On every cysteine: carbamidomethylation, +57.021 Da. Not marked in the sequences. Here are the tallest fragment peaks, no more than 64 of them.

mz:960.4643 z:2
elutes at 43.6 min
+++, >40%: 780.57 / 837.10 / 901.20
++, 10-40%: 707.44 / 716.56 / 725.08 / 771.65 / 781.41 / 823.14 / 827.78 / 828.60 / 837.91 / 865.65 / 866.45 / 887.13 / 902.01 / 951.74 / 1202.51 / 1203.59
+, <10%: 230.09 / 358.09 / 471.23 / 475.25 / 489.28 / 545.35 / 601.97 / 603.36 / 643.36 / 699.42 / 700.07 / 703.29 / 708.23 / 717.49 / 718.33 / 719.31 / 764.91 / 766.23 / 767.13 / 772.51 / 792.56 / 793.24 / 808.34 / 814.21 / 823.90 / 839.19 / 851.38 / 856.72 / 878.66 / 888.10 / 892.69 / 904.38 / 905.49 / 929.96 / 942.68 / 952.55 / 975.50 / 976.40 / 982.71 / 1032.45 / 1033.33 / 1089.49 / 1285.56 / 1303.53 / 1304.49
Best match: HTHVQDGEAGGITQQIGAT 0.99
Error: +0.4 ppm | Intensity explained: 60% | Backbone bonds with an ion: 12 of 18 | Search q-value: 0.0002 | Source protein: Eukaryotic translation initiation factor 5B (EIF5B, O60841) | Measured neutral mass: 1918.914 Da | Termini: one end was not made by the enzyme | Residues the ladder does not order: H1-V4, D6-E8, I12-T13
Fragment matches: 230.09: y3-H2O | 358.09: b3-H2O | 471.23: y5-H2O | 475.25: b4 | 489.28: y5 | 603.36: b5 | 707.44: b14-H2O 2+ | 716.56: b14 2+ | 718.33: b6 or y7 | 780.57: b15 2+ | 837.10: b16 2+ | 865.65: b17 2+ | 901.20: b18 2+ | 904.38: b8 | 905.49: b8 13C | 951.74: p-H2O 2+ | 975.50: b9 | 976.40: b9 13C | 1032.45: b10 | 1033.33: b10 13C | 1089.49: b11 | 1202.51: b12 or y13 | 1285.56: b13-H2O | 1303.53: b13 | 1304.49: b13 13C

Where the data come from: The specimen is from Homo sapiens. The sample: strain: HEK293 Flp-In T-REx; material: centrosome-nucleus complexes; extract: streptavidin pull-down (BioID). Enzyme: trypsin. Acquisition: CID on Orbitrap Fusion. Fragments were measured at unit resolution, so match them within 0.5 m/z.